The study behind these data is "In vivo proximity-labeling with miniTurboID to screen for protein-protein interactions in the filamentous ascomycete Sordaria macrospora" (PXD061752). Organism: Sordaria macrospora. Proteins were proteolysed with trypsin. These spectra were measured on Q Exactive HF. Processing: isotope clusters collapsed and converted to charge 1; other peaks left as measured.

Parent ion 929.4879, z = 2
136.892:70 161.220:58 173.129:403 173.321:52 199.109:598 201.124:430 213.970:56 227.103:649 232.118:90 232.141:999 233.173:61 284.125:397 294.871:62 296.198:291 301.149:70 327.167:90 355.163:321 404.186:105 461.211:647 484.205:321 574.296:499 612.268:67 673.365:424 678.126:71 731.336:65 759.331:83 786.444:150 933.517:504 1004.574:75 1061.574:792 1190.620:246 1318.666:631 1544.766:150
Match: LSIPEGAEGAFLVIGGDGR (confidence 99%)
Mods: none
Precursor mass error: -1.1 ppm
Intensity explained: 90%
Backbone bonds with an ion: 12 of 18
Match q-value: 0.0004
Source protein: Phosphoglucomutase (SMACR_04221, A0A8S8ZTC5)
Organism: Sordaria macrospora
Neutral mass: 1856.961 Da
Specificity: one end was not made by the enzyme
What each peak is:
- a2, 173.129
- int(PE-CO), 199.109
- b2, 201.124
- int(PE), 227.103
- y2, 232.141
- int(PEG), 284.125
- b3-H2O, 296.198
- int(PEGA), 355.163
- y4, 404.186
- y5, 461.211
- int(PEGAE), 484.205
- y6, 574.296
- y7, 673.365
- y8, 786.444
- y9, 933.517
- y11, 1061.574
- y12, 1190.620
- y14, 1318.666
- y16, 1544.766